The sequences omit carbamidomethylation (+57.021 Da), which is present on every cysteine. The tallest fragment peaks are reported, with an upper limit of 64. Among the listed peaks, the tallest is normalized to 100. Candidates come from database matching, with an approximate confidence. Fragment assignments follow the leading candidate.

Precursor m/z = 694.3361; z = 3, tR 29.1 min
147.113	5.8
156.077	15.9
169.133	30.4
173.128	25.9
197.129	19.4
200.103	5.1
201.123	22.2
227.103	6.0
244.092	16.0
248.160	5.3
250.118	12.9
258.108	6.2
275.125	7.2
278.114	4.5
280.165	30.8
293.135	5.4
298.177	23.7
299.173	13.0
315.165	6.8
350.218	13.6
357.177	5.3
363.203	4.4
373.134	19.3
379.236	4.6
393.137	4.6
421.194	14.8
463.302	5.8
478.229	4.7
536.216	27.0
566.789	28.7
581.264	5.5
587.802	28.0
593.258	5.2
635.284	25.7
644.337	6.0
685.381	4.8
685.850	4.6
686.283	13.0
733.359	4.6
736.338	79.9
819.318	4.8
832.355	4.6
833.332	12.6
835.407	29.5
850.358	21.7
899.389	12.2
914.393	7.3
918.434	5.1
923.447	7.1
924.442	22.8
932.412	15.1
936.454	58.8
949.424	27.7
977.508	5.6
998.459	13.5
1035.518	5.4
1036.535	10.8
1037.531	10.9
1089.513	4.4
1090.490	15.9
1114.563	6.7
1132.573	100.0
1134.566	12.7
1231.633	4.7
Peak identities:
156.077 y1
169.133 internal VP-CO
173.128 a2
197.129 internal VP
201.123 b2
244.092 internal DQ
250.118 internal NY-CO
258.108 internal QE
275.125 y2-H2O
278.114 internal NY
280.165 internal PVT-H2O
293.135 y2
298.177 internal PVT
315.165 b3
357.177 internal QEV
373.134 internal DQE
393.137 internal NYD
421.194 y3
478.229 b4
536.216 y4
566.789 y10 2+
593.258 b5
635.284 y5
736.338 y6
832.355 b7-H2O
833.332 b7-NH3
835.407 y7
850.358 b7
918.434 y8-H2O
932.412 b8-NH3
936.454 y8
949.424 b8
1035.518 y9
1114.563 y10-H2O
1132.573 y10
1231.633 y11
First choice: LSNYDQEVPVTVTVDQHH (high, 99%)
Formula: C90H137N25O32
Share of listed intensity explained: 74%
Backbone bonds with an ion: 15 of 17
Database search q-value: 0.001
From protein: Carbonic anhydrase (NEZAVI_LOCUS622, A0A9P0E6A7)
Residues: 62-79
Species: Nezara viridula
Observed mass: 2079.986 Da
Peptide ends: one end was not made by the enzyme
Order not fixed by the main ion series: L1-S2, Q6-E7

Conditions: The sample was taken from Nezara viridula. Conditions of this sample: material: salivary glands; sex and stage: mature female; extract: soluble protein extract, trypsin digest. Proteolytic enzyme: trypsin. Instrument of acquisition: Q Exactive Plus.